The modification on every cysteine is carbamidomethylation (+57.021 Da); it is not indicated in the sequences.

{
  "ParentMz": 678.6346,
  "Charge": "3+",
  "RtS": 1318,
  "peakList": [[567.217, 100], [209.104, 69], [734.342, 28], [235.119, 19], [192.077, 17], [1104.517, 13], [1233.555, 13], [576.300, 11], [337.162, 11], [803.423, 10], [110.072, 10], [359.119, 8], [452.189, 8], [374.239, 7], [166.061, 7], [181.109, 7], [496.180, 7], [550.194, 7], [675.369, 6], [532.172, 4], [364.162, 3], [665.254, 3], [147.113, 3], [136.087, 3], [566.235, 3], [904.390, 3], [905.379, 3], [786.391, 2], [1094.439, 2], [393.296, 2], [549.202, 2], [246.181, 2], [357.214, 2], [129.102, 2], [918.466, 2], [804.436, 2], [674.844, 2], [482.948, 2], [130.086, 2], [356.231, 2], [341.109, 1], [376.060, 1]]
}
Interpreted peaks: y1 +K = 147.113, y2 +V = 246.181, y3 +Q = 374.239, y5 +SD = 576.300, y6 +V = 675.369, y7 +Q = 803.423, y10 +GED = 1104.517, y11 +E = 1233.555, y13++ +PH = 734.342, b2 +AH = 209.104, b3 +Q = 337.162, b4 +D = 452.189, b5 +N[Deamidated] = 567.217, y1-H2O = 129.102, y1-NH3 = 130.086, y3-H2O = 356.231, y3-NH3 = 357.214, y16-H2O++ = 904.390, b5-H2O = 549.202, b5-NH3 = 550.194, a2 = 181.109, int PH = 235.119, int QDN[Deamidated] = 359.119, int PHE = 364.162, int HQDN[Deamidated] = 496.180, int PHEGED = 665.254, immonium H = 110.072
Peptide: AHQDN[Deamidated]PHEGEDQVSDQVK 0.95
Molecular formula: C82H124N26O35; Monoisotopic mass: 2032.8722 Da; Share of listed intensity explained: 87%; Protein's organism: Homo sapiens; Precursor neutral mass: 2032.882 Da; Residues the ladder does not order: A1-H2, P6-H7, G9-D11, S14-D15

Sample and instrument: The sample is from Homo sapiens. Proteins were digested with trypsin. Fragmentation was carried out by HCD.